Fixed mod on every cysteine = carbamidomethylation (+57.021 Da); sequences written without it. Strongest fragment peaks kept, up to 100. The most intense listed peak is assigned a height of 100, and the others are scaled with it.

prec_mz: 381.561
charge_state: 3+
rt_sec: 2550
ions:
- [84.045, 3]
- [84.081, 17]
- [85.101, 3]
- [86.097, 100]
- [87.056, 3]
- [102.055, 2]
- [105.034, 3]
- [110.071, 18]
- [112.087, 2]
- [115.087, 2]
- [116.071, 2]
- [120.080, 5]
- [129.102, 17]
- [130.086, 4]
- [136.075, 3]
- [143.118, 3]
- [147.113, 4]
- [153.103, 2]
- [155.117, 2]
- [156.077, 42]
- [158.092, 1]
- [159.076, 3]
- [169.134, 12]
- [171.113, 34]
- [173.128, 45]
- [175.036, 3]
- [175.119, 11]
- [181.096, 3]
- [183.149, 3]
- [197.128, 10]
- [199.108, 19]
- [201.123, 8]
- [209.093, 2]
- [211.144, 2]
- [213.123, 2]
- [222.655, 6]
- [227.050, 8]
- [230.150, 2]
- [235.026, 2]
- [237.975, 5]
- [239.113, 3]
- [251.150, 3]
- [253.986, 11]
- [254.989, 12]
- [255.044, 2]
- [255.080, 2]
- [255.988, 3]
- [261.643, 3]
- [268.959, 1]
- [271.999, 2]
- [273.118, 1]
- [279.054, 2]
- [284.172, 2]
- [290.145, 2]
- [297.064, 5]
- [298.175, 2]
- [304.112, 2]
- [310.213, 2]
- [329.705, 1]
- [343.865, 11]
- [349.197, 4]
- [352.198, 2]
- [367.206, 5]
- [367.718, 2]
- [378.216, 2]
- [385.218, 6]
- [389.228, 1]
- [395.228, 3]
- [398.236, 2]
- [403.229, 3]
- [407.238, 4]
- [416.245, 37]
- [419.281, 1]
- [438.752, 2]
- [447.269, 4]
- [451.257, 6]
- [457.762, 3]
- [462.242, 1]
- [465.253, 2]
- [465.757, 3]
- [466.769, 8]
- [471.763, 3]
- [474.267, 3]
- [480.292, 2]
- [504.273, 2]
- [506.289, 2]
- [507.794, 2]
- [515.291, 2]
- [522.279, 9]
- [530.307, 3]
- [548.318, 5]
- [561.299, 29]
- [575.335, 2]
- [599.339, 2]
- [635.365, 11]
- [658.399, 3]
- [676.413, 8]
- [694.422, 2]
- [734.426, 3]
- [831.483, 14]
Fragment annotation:
ion	m/z
K-NH3 immonium	84.081
L/I immonium	86.097
H immonium	110.071
y1	156.077
a2	183.149
b2	211.144
y4^2	261.643
y2	284.172
int TPV	298.175
int PVI	310.213
y9^3	343.865
int IHT	352.198
y3-H2O	367.206
y6^2	367.718
y3	385.218
int PTPV	395.228
y7-H2O^2	407.238
y7^2	416.245
int PVIH	447.269
y8-H2O^2	457.762
y8^2	466.769
int IHTK	480.292
y9-H2O^2	506.289
y9^2	515.291
y4	522.279
int PVIHT	548.318
y5	635.365
int PVIHTK	676.413
y6	734.426
y7	831.483
Top candidate: IPTPVIHTKH
ID confidence: 99%
Chemical formula: C53H87N15O13
Explained intensity: 47%
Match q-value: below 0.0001
Protein: Creatine kinase U-type, mitochondrial (CKMT1A, P12532)
Observed mass: 1141.661 Da
Residues the ladder does not order: none

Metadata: Organisms in this study: Homo sapiens and Mus musculus. For digestion, trypsin was used. The mass spectrometer used for acquisition was Q Exactive.